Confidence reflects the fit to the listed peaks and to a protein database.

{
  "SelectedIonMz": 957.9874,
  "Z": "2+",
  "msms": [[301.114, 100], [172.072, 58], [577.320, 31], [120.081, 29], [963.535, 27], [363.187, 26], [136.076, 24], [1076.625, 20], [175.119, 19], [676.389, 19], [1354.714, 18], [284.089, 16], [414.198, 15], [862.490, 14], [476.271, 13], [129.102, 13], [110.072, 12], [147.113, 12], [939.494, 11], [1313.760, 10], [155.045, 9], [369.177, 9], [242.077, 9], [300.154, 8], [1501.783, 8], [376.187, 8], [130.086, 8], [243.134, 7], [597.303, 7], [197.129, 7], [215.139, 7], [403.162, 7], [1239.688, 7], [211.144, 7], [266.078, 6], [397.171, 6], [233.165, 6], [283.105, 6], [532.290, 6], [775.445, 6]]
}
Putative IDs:
#1 NGELFDYLTSVVTLSEK: 0.99
Molecular formula: C86H135N19O30
Precursor error: -1.0 ppm
Measured neutral mass: 1913.960 Da
Order not shown by the fragments: N1-G2, S10-V11, S15-E16
Explained peaks: {"imm F": 120.08, "y1-H2O": 129.10, "y1-NH3": 130.09, "imm Y": 136.08, "y1": 147.11, "b2-NH3": 155.05, "b2": 172.07, "internal-LT-H2O": 197.13, "internal-LT": 215.14, "internal-EL": 243.13, "b3-H2O": 283.11, "b3-NH3": 284.09, "internal-GEL": 300.15, "b3": 301.11, "y3": 363.19, "internal-LFD": 376.19, "b4-NH3": 397.17, "b4": 414.20, "y4": 476.27, "y5": 577.32, "y6": 676.39, "y8": 862.49, "y9": 963.54, "y10": 1076.63, "y11": 1239.69, "y12": 1354.71, "y13": 1501.78}

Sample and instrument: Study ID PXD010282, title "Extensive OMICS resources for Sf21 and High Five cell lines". The study's record names Spodoptera frugiperda and Trichoplusia ni. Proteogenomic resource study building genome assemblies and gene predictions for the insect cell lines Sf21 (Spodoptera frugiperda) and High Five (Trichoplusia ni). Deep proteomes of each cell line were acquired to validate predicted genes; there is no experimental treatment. Sample conditions: strain: Sf21; material: cells; extract: tryptic peptides, high pH reversed-phase prefractionated; method: MaxQuant Andromeda peak list, HCD FTMS. Digested with trypsin. The peak lists were processed by MaxQuant, which moves fragments of known charge to their 1+ m/z.